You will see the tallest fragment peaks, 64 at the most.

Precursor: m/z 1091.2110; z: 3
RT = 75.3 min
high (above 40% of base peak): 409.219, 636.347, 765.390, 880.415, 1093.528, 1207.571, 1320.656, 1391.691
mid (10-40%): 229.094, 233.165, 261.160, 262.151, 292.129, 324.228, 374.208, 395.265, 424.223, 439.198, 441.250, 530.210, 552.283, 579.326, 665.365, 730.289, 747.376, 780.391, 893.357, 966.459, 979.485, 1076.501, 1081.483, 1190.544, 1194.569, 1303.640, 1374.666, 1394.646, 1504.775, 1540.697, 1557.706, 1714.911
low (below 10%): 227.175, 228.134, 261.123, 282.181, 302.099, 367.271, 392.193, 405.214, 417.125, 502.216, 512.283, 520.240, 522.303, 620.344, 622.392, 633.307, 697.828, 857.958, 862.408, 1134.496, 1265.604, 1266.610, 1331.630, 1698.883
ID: LFYQIDGEDIAEYPLLALNNVDEGGIFSR
How sure: high
Modifications: none
Calculated monoisotopic mass: 3270.6085 Da
Matched intensity: 90%
From protein: serine-type D-Ala-D-Ala carboxypeptidase (dacA, B6EIF6)
Position in protein: 349-377
Order not shown by the fragments: L1-F2, G7-E8, P14-L15, S28-R29
What each peak is: 262.151 [y2] | 409.219 [y3] | 522.303 [y4] | 579.326 [y5] | 636.347 [y6] | 765.390 [y7] | 880.415 [y8] | 979.485 [y9] | 1093.528 [y10] | 1207.571 [y11] | 1320.656 [y12] | 1391.691 [y13] | 1504.775 [y14] | 1714.911 [y16] | 857.958 [y16²⁺] | 261.160 [b2] | 424.223 [b3] | 552.283 [b4] | 665.365 [b5] | 780.391 [b6] | 966.459 [b8] | 1081.483 [b9] | 1194.569 [b10] | 1265.604 [b11] | 1394.646 [b12] | 1557.706 [b13] | 392.193 [y3-NH3] | 747.376 [y7-H2O] | 862.408 [y8-H2O] | 1076.501 [y10-NH3] | 1190.544 [y11-NH3] | 1374.666 [y13-NH3] | 1540.697 [b13-NH3] | 233.165 [a2] | 227.175 [internal-LL] | 228.134 [internal-LN] | 229.094 [internal-NN] | 261.123 [internal-YP] | 292.129 [internal-YQ] | 302.099 [internal-DGE] | 324.228 [internal-PLL] | 374.208 [internal-YPL] | 395.265 [internal-PLLA] | 405.214 [internal-YQI] | 417.125 [internal-DGED] | 439.198 [internal-FYQ] | 520.240 [internal-YQID] | 622.392 [internal-PLLALN] | 1266.610 [b11 iso1]

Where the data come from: Organism of origin: Aliivibrio salmonicida LFI1238. The enzyme used for digestion was trypsin. Spectra were acquired by HCD fragmentation; the instrument was Q Exactive.